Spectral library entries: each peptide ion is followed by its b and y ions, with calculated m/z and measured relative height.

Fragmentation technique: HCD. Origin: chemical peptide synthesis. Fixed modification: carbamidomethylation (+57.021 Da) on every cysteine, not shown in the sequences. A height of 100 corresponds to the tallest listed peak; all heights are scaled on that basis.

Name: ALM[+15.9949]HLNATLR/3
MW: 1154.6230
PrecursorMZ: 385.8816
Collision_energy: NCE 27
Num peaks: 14
175.119 66 y1+
185.128 18 b2+
288.203 21 y2+
332.164 5 b3+
389.251 38 y3+
412.741 71 y7++
460.288 37 y4+
469.223 8 b4+
486.258 100 y8++
542.800 32 y9++
574.331 75 y5+
687.415 69 y6+
696.350 5 b6+
824.474 28 y7+

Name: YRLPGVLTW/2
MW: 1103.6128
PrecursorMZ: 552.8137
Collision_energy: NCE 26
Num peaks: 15
205.097 50 y1+
306.145 65 y2+
320.172 3 b2+
343.703 2 b6++
400.245 10 b7++
419.229 6 y3+
433.256 8 b3+
450.769 35 b8++
530.309 1 b4+
587.330 2 b5+
672.372 6 y6+
686.398 40 b6+
785.456 3 y7+
799.482 100 b7+
900.530 93 b8+

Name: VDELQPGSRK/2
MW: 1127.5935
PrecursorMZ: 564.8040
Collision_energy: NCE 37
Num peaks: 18
147.113 1 y1+
215.103 34 b2+
272.664 2 y5++
303.214 1 y2+
344.145 38 b3+
390.246 1 y3+
393.235 1 y7++
447.267 4 y4+
457.229 8 b4+
457.756 1 y8++
515.270 2 y9++
544.320 100 y5+
585.288 1 b5+
672.379 23 y6+
785.463 12 y7+
914.505 8 y8+
982.495 1 b9+
1029.532 9 y9+

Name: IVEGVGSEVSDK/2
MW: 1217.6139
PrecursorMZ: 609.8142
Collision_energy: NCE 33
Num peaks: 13
147.113 36 y1+
213.160 80 b2+
342.202 8 b3+
349.172 30 y3+
448.240 21 y4+
553.272 10 y11++
577.283 14 y5+
664.315 17 y6+
721.336 71 y7+
820.405 20 y8+
877.426 57 y9+
1006.469 100 y10+
1105.537 13 y11+

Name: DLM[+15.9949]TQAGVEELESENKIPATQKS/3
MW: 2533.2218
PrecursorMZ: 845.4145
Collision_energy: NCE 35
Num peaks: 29
106.050 2 y1+
229.118 27 b2+
234.145 24 y2+
362.203 7 y3+
376.154 33 b3+
463.251 11 y4+
477.201 5 b4+
534.288 3 y5+
601.822 2 y11++
605.260 2 b5+
631.341 100 y6+
666.344 2 y12++
676.297 5 b6+
722.886 5 y13++
733.319 2 b7+
744.425 10 y7+
787.407 2 y14++
851.928 5 y15++
872.520 4 y8+
901.463 2 y16++
929.973 8 y17++
965.492 9 y18++
986.563 4 y9+
1029.521 3 y19++
1080.045 5 y20++
1153.563 2 y21++
1202.638 9 y11+
1331.680 4 y12+
1444.764 3 y13+

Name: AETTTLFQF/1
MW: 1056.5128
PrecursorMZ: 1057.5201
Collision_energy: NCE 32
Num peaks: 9
166.086 8 y1+
201.087 100 b2+
294.145 57 y2+
302.135 97 b3+
403.182 19 b4+
441.213 39 y3+
504.230 34 b5+
617.314 35 b6+
764.383 8 b7+

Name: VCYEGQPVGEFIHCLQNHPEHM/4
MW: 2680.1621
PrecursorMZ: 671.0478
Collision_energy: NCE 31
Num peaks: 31
150.058 5 y1+
260.106 54 b2+
287.117 22 y2+
416.160 3 y3+
423.170 10 b3+
434.854 2 y10+++
513.213 35 y4+
521.571 2 y12+++
552.212 9 b4+
583.593 4 y14+++
609.234 2 b5+
648.966 38 y16+++
650.271 5 y5+
651.777 24 y10++
708.319 9 y11++
737.292 17 b6+
753.674 3 y19+++
764.314 8 y6+
781.853 11 y12++
834.345 2 b7+
846.375 3 y13++
874.885 68 y14++
892.373 6 y7+
924.419 17 y15++
972.946 100 y16++
1005.457 4 y8+
1065.486 14 y18++
1165.488 13 y9+
1302.547 14 y10+
1415.631 4 y11+
1562.699 2 y12+

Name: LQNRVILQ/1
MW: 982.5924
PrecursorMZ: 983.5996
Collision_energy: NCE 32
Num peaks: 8
242.150 42 b2+
260.160 9 y2+
356.193 10 b3+
512.294 77 b4+
611.362 26 b5+
724.446 32 b6+
742.457 18 y6+
837.531 100 b7+

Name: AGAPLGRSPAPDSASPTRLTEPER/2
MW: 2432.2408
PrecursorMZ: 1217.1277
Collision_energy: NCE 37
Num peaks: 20
175.119 27 y1+
297.156 6 b4+
401.214 39 y3+
530.257 5 y4+
623.362 23 b7+
631.305 4 y5+
672.349 7 y12++
710.394 12 b8+
744.389 9 y6+
862.434 6 y16++
878.484 9 b10+
1017.024 21 b21++
1065.551 5 b22++
1090.564 100 b12+
1117.580 10 y21++
1130.072 62 b23++
1177.596 6 b13+
1185.622 7 y10+
1335.665 8 b15+
1343.691 18 y12+

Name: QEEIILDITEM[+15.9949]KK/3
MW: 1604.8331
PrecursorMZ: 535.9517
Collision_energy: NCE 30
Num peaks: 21
147.113 10 y1+
258.108 6 b2+
275.208 4 y2+
326.670 18 y5++
383.212 35 y6++
387.151 15 b3+
422.243 14 y3+
440.726 35 y7++
497.268 83 y8++
500.235 20 b4+
551.286 18 y4+
553.810 81 y9++
610.352 26 y10++
613.319 14 b5+
652.333 100 y5+
674.873 28 y11++
765.417 36 y6+
841.430 6 b7+
880.444 73 y7+
993.529 42 y8+
1106.613 4 y9+